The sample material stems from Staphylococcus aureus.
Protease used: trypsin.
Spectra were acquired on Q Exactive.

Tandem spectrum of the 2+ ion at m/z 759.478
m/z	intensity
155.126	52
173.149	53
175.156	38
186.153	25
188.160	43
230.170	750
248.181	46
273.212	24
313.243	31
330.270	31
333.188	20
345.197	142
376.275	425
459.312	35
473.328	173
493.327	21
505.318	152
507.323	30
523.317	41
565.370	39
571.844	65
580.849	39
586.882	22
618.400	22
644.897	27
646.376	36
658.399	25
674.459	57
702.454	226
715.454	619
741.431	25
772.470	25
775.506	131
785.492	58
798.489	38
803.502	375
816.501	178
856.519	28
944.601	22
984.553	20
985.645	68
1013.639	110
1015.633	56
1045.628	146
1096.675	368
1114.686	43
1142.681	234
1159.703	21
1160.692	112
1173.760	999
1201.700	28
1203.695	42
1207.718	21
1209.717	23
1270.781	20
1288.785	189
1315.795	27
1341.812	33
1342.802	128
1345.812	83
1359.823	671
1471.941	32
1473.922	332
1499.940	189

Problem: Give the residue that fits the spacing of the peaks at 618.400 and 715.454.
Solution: It works out to 97.054, which fits proline (P) (residue mass 97.053).

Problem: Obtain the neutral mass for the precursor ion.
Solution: Taking the proton mass 1.00728 off the m/z and then multiplying by 2 gives 1516.941 Da.

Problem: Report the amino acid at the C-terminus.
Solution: K (lysine).

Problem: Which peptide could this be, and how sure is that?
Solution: (+229.16)-DK(+229.16)TPIEK(+229.16) [99%]

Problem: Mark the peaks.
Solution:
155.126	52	none
173.149	53	none
175.156	38	none
186.153	25	none
188.160	43	none
230.170	750	whole tag
248.181	46	none
273.212	24	none
313.243	31	none
330.270	31	none
333.188	20	none
345.197	142	b1
376.275	425	y1
459.312	35	K(+229.16)T internal
473.328	173	none
493.327	21	none
505.318	152	y2
507.323	30	b5^2
523.317	41	none
565.370	39	none
571.844	65	b6^2
580.849	39	none
586.882	22	none
618.400	22	y3
644.897	27	none
646.376	36	none
658.399	25	none
674.459	57	a2
702.454	226	b2
715.454	619	y4
741.431	25	none
772.470	25	none
775.506	131	a3
785.492	58	b3-18
798.489	38	y5-18
803.502	375	b3
816.501	178	y5
856.519	28	none
944.601	22	none
984.553	20	none
985.645	68	a5
1013.639	110	b5
1015.633	56	none
1045.628	146	none
1096.675	368	none
1114.686	43	a6
1142.681	234	b6
1159.703	21	none
1160.692	112	none
1173.760	999	y6
1201.700	28	none
1203.695	42	none
1207.718	21	none
1209.717	23	none
1270.781	20	none
1288.785	189	none
1315.795	27	none
1341.812	33	none
1342.802	128	none
1345.812	83	none
1359.823	671	none
1471.941	32	none
1473.922	332	none
1499.940	189	none

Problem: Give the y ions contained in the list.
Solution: y1, y2, y3, y4, y5 and y6.

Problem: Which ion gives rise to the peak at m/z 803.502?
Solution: The peak at m/z 803.502 is assigned to b3, which represents the first 3 residues (DKT), charge 1+.

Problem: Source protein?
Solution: Small ribosomal subunit biogenesis GTPase RsgA (rsgA, P67681), residues 115 to 121.

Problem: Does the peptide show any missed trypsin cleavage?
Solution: The missed-cleavage count is 1, with no cut after K2.